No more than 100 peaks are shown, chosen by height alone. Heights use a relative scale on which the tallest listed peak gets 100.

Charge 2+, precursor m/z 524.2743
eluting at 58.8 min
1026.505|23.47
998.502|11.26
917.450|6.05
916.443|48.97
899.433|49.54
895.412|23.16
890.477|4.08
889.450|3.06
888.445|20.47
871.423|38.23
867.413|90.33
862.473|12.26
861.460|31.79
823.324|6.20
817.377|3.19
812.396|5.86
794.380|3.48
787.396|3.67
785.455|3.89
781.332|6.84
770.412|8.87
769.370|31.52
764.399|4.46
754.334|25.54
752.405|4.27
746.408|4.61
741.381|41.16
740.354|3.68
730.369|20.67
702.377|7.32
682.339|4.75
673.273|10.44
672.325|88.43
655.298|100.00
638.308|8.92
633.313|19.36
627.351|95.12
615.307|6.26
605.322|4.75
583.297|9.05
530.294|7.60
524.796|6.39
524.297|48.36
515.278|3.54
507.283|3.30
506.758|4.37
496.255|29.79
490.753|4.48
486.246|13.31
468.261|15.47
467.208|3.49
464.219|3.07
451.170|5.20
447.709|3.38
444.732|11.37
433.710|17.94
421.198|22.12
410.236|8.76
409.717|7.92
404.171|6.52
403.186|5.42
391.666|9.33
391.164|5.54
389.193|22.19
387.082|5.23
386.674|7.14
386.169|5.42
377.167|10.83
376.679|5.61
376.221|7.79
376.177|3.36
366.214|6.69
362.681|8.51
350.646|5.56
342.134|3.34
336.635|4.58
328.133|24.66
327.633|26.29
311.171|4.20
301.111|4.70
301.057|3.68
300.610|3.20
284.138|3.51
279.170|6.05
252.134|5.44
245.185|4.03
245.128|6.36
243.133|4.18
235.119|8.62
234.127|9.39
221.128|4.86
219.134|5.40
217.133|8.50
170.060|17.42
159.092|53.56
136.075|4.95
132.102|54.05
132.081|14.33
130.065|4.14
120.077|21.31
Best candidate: WPHPPGPFL, near certain, 99%
Chemical formula: C54H70N12O10
Calculated mass: 1046.5338 Da
Explained intensity: 40%
Cleavages seen: 8 of 8
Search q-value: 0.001
Protein: Signal-regulatory protein gamma (SIRPG, Q9P1W8)
Residues: 7-15
Taxon: Homo sapiens
Measured neutral mass: 1046.534 Da
Order not shown by the fragments: none
Labelled peaks: 132.102 y1, 279.170 y2, 376.221 y3, 530.294 y5, 627.351 y6, 764.399 y7, 861.460 y8, 284.138 b2, 421.198 b3, 615.307 b5, 672.325 b6, 769.370 b7, 916.443 b8, 403.186 b3-H2O, 741.381 a7, 888.445 a8, 252.134 internal-PPG, 389.193 internal-HPPG, 486.246 internal-PHPPG, 496.255 internal-PPGPF, 583.297 internal-PHPPGP, 159.092 W immonium, 889.450 a8 isotope, 917.450 b8 isotope

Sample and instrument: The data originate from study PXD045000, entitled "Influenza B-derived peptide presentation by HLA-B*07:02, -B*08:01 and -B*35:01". Sample organism: Homo sapiens. The study identifies influenza B virus peptides presented by HLA-B*07:02, -B*08:01 and -B*35:01, using C1R B-lymphoblastoid cells transfected with each allele, infected with influenza B or left uninfected, and profiling HLA class I immunopeptidomes. This deposit holds the uninfected C1R.B*07:02 and C1R.B*35:01 samples, each split into 9 peptide fraction pools. Sample details: strain: C1R.B*07:02; material: B-lymphoblastoid cells; genotype: transfected with HLA-B*07:02; treatment: uninfected; extract: HLA class I peptides immunopurified with W6/32 antibody; fraction: pool 1. Proteolytic digestion was not part of the sample preparation. Spectrometer: Q Exactive.